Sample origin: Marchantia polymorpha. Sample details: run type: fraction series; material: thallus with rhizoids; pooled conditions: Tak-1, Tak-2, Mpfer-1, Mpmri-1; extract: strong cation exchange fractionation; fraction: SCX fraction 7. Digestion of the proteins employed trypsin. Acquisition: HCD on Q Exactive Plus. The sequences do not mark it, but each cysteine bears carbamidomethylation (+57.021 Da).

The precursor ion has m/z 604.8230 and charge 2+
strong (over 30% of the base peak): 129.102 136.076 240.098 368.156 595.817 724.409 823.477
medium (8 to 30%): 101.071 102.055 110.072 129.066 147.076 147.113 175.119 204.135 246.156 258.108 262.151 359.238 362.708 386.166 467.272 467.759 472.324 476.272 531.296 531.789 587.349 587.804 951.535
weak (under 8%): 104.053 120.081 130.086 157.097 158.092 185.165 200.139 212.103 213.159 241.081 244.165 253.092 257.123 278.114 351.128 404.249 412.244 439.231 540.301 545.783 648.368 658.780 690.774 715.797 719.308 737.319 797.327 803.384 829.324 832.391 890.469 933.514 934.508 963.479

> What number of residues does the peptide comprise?
The peptide has 10 residues.

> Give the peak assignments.
175.119 → y_1
246.156 → y_2
359.238 → y_3
472.324 → y_4
587.349 → y_5
724.409 → y_6
362.708 → y_6 2+
823.477 → y_7
412.244 → y_7 2+
951.535 → y_8
476.272 → y_8 2+
540.301 → y_9 2+
258.108 → b_2
386.166 → b_3
737.319 → b_6
963.479 → b_8
158.092 → y_1-NH3
934.508 → y_8-NH3
467.759 → y_8-NH3 2+
531.296 → y_9-H2O 2+
531.789 → y_9-NH3 2+
240.098 → b_2-H2O
241.081 → b_2-NH3
368.156 → b_3-H2O
719.308 → b_6-H2O
832.391 → b_7-H2O
102.055 → a_1
595.817 → precursor-H2O 2+
253.092 → HD internal
257.123 → QQ internal
101.071 → immonium Q
110.072 → immonium H

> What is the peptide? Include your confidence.
1. EQQVHDLIAR (prob. 0.99)